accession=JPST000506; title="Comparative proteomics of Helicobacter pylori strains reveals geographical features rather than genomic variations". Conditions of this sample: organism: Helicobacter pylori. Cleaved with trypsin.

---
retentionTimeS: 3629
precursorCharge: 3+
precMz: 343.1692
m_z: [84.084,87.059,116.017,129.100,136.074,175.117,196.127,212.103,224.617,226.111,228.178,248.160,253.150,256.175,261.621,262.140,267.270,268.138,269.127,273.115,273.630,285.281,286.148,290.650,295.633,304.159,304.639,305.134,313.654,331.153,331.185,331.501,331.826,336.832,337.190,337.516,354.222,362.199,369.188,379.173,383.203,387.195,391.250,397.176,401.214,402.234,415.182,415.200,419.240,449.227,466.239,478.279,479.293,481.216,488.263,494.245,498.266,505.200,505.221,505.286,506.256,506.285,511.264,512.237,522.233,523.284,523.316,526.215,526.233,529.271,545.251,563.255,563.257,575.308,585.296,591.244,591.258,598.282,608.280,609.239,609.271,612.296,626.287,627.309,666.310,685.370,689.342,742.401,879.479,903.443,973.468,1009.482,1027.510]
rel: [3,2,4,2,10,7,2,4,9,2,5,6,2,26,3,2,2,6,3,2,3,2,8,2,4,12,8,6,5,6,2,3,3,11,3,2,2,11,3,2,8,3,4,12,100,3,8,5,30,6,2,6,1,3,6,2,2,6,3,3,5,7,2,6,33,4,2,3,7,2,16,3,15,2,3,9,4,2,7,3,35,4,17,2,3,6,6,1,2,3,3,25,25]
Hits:
1. EREPNPER with an M+1 precursor, 80%
2. RVYSC[Carbamidomethyl]NTK, 10%
The evidence is split between these peptides.
Precursor neutral mass: 1026.486 Da (M+1 peak)
Ions assigned under the best match:
* 175.12 = y1
* 304.16 = y2
* 401.21 = y3
* 612.30 = y5
* 449.23 = y7(2+)
* 286.15 = b2
* 415.20 = b3
* 512.24 = b4
* 626.29 = b5
* 313.65 = b5(2+)
* 383.20 = y3-H2O
* 268.14 = b2-H2O
* 269.13 = b2-NH3
* 397.18 = b3-H2O
* 608.28 = b5-H2O
* 609.27 = b5-NH3
* 304.64 = b5-H2O(2+)
* 305.13 = b5-NH3(2+)
* 387.20 = a3
* 336.83 = precursor-H2O(3+)